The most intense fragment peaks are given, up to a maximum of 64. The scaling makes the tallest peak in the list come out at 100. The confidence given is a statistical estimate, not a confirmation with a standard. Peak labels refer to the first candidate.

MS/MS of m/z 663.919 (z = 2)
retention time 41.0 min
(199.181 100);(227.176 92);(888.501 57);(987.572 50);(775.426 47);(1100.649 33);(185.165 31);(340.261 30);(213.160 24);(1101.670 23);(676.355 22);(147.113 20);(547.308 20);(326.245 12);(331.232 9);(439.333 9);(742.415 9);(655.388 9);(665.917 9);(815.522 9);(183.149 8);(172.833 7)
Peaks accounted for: y1 (147.113) | y3 (331.232) | y5 (547.308) | y6 (676.355) | y7 (775.426) | y8 (888.501) | y9 (987.572) | y10 (1100.649) | b2 (227.176) | b3 (340.261) | b4 (439.333) | a2 (199.181) | IV-CO internal (185.165) | IV internal (213.160) | IIV internal (326.245)
Assignment: LIIVLVESELAK 99%
Chemical formula: C62H111N13O18
Monoisotopic mass: 1325.8170 Da
Intensity explained: 88%
Observed mass: 1325.823 Da

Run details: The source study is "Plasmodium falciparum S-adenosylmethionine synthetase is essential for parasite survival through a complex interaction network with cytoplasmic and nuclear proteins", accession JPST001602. Recorded for this sample: organism: Plasmodium falciparum; strain: NF54; extract: streptavidin pull-down of biotinylated proteins; method: nanoLC-MS/MS Orbitrap Exploris 480 DDA positive mode. Cleaved with trypsin. Note that fragmentation was by HCD.